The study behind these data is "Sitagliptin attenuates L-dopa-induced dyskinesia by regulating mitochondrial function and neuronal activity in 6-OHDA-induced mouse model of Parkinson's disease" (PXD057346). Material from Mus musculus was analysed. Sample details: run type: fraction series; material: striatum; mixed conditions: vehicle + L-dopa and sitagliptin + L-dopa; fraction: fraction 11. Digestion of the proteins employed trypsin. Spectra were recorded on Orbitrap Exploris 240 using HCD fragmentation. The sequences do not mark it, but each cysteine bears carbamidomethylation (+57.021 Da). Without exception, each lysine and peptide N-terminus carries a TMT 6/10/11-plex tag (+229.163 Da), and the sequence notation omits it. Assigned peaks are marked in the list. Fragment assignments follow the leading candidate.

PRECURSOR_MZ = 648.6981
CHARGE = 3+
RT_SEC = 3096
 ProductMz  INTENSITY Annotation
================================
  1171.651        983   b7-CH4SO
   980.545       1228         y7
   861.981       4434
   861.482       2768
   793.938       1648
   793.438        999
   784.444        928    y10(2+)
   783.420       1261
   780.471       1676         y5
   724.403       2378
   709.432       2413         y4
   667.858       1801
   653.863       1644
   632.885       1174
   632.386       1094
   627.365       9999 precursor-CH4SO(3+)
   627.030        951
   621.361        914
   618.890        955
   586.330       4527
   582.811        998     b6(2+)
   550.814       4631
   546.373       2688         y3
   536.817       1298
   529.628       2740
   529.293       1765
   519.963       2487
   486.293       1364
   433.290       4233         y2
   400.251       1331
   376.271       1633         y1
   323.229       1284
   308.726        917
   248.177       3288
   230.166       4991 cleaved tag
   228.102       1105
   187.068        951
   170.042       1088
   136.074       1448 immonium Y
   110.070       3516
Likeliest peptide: M[+15.9949]KETAEAYLGK
Reliability: almost certain
Chemical formula: C78[13C]12H149N16[15N]3O25S
Theoretical neutral mass: 1943.1006 Da
Explained intensity: 38%
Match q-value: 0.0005
Protein match: Endoplasmic reticulum chaperone BiP (Hspa5, P20029)
Residues whose order the peaks leave open: K2-T4, A5-E6